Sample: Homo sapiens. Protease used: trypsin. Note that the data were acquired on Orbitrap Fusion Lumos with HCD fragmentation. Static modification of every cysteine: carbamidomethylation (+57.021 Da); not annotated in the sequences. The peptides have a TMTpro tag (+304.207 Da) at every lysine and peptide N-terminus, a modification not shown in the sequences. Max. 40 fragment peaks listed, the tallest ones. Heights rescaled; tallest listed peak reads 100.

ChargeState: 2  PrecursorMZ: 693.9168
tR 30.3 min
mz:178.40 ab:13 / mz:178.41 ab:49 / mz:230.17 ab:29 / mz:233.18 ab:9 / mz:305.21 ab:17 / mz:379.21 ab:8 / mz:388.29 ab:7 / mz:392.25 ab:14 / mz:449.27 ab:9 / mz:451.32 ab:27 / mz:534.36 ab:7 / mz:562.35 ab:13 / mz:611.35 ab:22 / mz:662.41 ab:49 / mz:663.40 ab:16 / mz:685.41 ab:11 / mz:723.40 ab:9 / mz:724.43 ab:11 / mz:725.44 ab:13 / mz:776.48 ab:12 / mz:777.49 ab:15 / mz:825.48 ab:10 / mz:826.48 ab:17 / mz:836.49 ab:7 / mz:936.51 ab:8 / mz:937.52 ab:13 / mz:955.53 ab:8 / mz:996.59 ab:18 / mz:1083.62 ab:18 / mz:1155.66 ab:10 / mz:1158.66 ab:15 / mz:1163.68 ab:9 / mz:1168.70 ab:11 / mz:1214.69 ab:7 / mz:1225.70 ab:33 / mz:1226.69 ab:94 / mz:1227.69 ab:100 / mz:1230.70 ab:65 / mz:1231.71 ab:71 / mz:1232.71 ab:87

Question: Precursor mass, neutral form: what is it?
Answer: 1385.819 Da, where the mass equals 2 times (m/z − 1.00728).

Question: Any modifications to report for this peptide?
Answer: No, none to report.

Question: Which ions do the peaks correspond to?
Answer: 305.21 -> intact tag; 392.25 -> b1+; 449.27 -> b2+; 451.32 -> y1+; 534.36 -> a3+; 562.35 -> b3+; 611.35 -> y2+; 663.40 -> b4+; 724.43 -> y3+; 776.48 -> b5+; 825.48 -> y4+; 936.51 -> b6+

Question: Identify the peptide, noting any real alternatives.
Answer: SGLTLCK (prob. 99%)

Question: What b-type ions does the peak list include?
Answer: b1, b2, b3, b4, b5 and b6.

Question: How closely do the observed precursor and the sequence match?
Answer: Calculated m/z: 693.9172; error: -0.5 ppm.

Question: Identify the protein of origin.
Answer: Cathepsin D (CTSD, P07339), residues 281 to 287.